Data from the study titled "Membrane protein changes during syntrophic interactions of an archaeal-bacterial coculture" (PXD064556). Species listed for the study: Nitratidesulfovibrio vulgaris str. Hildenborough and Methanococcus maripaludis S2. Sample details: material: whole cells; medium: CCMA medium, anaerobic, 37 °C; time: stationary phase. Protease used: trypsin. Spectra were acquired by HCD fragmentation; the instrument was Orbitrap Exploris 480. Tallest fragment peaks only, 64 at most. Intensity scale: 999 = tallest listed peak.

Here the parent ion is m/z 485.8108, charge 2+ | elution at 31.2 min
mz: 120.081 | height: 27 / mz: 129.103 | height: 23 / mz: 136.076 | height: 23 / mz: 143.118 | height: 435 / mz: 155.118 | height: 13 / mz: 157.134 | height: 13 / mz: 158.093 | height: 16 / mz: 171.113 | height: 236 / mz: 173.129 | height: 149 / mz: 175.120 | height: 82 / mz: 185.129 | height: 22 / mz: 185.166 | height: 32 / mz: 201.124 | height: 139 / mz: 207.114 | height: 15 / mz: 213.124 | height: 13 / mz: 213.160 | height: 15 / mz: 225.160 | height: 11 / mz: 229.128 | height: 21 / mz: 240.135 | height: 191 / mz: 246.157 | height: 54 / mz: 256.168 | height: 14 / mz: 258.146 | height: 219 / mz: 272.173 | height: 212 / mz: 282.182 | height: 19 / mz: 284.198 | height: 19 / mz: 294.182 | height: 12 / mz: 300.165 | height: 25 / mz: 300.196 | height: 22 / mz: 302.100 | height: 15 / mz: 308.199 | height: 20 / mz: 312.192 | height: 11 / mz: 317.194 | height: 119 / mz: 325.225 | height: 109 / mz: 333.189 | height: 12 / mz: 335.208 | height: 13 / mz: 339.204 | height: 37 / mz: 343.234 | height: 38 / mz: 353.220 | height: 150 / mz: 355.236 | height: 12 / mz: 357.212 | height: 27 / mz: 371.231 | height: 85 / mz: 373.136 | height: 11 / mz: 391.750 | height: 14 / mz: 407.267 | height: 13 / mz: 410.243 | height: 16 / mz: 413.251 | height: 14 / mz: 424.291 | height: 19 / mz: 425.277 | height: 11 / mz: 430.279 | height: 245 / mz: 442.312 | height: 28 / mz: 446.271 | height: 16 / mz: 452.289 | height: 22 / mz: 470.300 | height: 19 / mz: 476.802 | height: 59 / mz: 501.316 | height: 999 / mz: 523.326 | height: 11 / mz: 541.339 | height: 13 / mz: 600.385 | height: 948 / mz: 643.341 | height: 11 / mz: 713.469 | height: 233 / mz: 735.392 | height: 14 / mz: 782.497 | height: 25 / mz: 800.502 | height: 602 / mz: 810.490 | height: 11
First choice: GLSLVALAAR 99%
Chemical formula: C43H79N13O12; Calculated mass: 969.5971 Da; Backbone bonds with an ion: 8 of 9; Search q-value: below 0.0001; From protein: Hydroxylamine reductase (hcp, A0A0H3A6S9); Location: 69-78; Stretches of unproven order: G1-L2
Labelled peaks:
  175.120 y1
  246.157 y2
  317.194 y3
  430.279 y4
  501.316 y5
  600.385 y6
  713.469 y7
  800.502 y8
  171.113 b2
  258.146 b3
  371.231 b4
  470.300 b5
  541.339 b6
  158.093 y1-NH3
  229.128 y2-NH3
  300.165 y3-NH3
  413.251 y4-NH3
  782.497 y8-H2O
  391.750 y8-H2O(2+)
  240.135 b3-H2O
  353.220 b4-H2O
  452.289 b5-H2O
  523.326 b6-H2O
  143.118 a2
  343.234 a4
  476.802 p-H2O(2+)
  157.134 int(AL-CO)
  173.129 int(LS-CO)
  185.129 int(AL)
  185.166 int(LV-CO)
  201.124 int(LS)
  213.160 int(LV)
  256.168 int(ALA)
  282.182 int(SLV-H2O)
  284.198 int(LVA)
  300.196 int(SLV)
  355.236 int(VALA)